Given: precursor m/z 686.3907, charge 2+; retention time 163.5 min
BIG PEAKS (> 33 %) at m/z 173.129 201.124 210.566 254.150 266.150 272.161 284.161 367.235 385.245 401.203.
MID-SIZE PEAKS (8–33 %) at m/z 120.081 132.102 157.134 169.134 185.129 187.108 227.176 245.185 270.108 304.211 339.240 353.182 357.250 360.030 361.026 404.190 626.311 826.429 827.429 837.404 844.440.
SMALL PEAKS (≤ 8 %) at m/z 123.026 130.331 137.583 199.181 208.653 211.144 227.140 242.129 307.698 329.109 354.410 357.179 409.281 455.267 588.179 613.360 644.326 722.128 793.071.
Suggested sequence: LASLIDGSSPVSIL, very strong, 99%
Share of listed intensity explained: 42%
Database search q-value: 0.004
From protein: Isoleucine--tRNA ligase, mitochondrial (IARS2, Q9NSE4)
Location: 282-295
Organism: Homo sapiens
Precursor neutral mass: 1370.767 Da
Specificity: one end was not made by the enzyme
Order not fixed by the main ion series: L1-A2, I5-D6, G7-S9, P10-S12
Marked peaks: y1 at 132.102; a2 at 157.134; b2 at 185.129; y2-H2O at 227.176; y2 at 245.185; b3-H2O at 254.150; internal SPV-H2O at 266.150; b3 at 272.161; internal SPV at 284.161; a4 at 357.250; b4-H2O at 367.235; b4 at 385.245; b6 at 613.360; b9-H2O at 826.429; b9 at 844.440

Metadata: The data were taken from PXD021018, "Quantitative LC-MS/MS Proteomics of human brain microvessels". The sample comes from Homo sapiens. Experimental condition: material: brain microvessels; extract: tryptic peptides (FASP). The digesting enzyme was trypsin. The instrument was Q Exactive HF, and the fragmentation method was HCD.